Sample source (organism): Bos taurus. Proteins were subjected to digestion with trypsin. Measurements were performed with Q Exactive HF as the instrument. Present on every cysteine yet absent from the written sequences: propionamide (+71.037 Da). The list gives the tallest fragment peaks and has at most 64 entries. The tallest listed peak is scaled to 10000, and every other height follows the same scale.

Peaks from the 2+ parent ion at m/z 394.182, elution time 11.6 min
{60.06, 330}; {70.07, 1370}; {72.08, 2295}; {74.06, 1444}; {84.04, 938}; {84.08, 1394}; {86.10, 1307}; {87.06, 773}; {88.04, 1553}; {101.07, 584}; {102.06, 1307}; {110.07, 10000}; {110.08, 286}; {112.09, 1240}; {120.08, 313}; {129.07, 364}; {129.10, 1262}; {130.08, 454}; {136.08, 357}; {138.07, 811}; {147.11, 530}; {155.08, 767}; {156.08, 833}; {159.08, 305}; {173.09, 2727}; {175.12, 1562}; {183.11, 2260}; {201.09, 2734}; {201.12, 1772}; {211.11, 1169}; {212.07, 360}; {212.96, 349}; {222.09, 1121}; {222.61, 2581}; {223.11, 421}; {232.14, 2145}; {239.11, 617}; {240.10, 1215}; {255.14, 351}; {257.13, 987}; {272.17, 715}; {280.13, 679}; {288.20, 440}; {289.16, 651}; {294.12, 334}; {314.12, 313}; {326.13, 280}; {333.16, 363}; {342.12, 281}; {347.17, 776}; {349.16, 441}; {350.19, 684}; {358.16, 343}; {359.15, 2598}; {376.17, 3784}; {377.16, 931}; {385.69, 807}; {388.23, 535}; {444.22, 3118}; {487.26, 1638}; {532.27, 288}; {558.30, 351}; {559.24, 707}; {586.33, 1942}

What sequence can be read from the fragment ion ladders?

The neutral mass of the precursor (m/z 394.182, 2+) is 786.349 Da.

y series, reading in from the C-terminus, initial value water plus a proton (19.018):
y1 175.12: +156.10 = R
y2 232.14: +57.02 = G
y3 347.17: +115.03 = D
y4 444.22: +97.05 = P
y5 559.24: +115.02 = D
Beyond the last y ion, up to the whole peptide (MH+): 228.12 = possibly D + L/I, or E + V

Sequence with mass gaps: [228.12]DPDGR.

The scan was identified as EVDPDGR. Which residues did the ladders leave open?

228.12: EV, 228.111 by calculation
The peptide's calculated mass is 786.351 Da.

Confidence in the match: 0.98
Fragment matches:
70.07	P immonium
72.08	V immonium
84.04	E-H2O immonium
88.04	D immonium
102.06	a1
112.09	R-NH3 immonium
175.12	y1
201.12	a2
211.11	b2-H2O
222.61	y4(2+)
223.11	y4(2+) iso1
232.14	y2
280.13	y5(2+)
326.13	b3-H2O
347.17	y3
444.22	y4
559.24	y5